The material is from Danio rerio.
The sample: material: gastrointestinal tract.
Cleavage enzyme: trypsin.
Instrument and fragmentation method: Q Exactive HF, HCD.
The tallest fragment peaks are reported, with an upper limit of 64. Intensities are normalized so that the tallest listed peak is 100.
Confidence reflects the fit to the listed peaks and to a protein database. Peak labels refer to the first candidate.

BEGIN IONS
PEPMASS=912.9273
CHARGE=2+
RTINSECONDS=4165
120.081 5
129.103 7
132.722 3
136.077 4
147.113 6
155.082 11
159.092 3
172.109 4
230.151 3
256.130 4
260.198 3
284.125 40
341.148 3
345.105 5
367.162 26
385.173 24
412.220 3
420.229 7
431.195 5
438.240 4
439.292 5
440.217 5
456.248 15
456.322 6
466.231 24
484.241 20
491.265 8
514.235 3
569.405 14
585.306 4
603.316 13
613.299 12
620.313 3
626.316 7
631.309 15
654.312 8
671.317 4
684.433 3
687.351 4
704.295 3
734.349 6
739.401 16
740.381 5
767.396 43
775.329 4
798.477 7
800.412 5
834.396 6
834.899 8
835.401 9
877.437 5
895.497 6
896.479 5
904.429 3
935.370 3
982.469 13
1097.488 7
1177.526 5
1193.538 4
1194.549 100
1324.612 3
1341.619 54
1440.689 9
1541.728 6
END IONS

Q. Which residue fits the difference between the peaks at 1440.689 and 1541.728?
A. Gap 101.039: threonine (T), residue mass 101.048.

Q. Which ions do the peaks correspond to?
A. [(147.113, "y1+ +K"), (260.198, "y2+ +I"), (420.229, "y3+ +C[+57.0215]"), (491.265, "y4+ +A"), (620.313, "y5+ +E"), (734.349, "y6+ +N"), (835.401, "y7+ +T"), (982.469, "y8+ +F"), (1097.488, "y9+ +D"), (1194.549, "y10+ +P"), (1341.619, "y11+ +F"), (671.317, "y11++"), (1440.689, "y12+ +V"), (1541.728, "y13+ +T"), (155.082, "b2+ +PG"), (284.125, "b3+ +E"), (385.173, "b4+ +T"), (484.241, "b5+ +V"), (631.309, "b6+ +F"), (129.103, "y1-H2O+"), (1177.526, "y10-NH3+"), (367.162, "b4-H2O+"), (466.231, "b5-H2O+"), (613.299, "b6-H2O+"), (256.130, "a3+"), (456.248, "a5+"), (603.316, "a6+"), (704.295, "int PDFTNE"), (120.081, "F immonium")]

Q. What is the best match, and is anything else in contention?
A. PGETVFPDFTNEAC[+57.0215]IK
Match confidence: near certain

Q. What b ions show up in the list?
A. b2, b3, b4, b5 and b6.

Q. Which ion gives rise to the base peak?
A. m/z: 1194.549 | Ion: y10+ | Description: the last 10 residues (PDFTNEACIK), charge 1+

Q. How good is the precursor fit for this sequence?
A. theoretical_mz=912.9273; error=0.0 ppm.